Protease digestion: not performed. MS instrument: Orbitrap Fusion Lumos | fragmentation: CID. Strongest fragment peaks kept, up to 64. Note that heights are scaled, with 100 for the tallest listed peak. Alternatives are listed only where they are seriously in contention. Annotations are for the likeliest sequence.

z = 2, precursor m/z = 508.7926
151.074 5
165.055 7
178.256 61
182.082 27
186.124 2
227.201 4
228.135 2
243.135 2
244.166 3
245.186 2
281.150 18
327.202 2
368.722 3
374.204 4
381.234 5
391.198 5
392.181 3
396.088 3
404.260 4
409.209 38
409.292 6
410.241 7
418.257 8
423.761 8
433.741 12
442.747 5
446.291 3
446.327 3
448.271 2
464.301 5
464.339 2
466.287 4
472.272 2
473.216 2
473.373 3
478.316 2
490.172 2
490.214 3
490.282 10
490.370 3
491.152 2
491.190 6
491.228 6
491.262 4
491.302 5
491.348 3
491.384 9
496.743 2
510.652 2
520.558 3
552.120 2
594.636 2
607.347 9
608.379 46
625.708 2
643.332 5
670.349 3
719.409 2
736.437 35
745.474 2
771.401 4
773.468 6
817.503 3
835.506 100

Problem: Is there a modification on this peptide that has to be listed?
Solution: Yes, the peptide carries cyclisation to pyroglutamate on the N-terminus.

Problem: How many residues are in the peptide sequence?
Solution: Number of residues: 9.

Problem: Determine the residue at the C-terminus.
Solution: Tyrosine (Y)

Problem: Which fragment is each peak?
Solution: 182.082 y_1, 186.124 int GK, 228.135 int VQ, 281.150 y_2, 327.202 int VVQ, 368.722 b_7²⁺, 391.198 y_3-H2O, 392.181 y_3-NH3, 409.209 y_3, 410.241 b_4, 418.257 b_8²⁺, 491.302 b_5-H2O, 607.347 y_5, 608.379 b_6, 719.409 b_7-NH3, 736.437 b_7, 817.503 b_8-H2O, 835.506 b_8

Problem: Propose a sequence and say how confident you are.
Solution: (pyro)-QIGKVVQVY
Match confidence: 99%

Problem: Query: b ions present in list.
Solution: b4, b6, b7 and b8.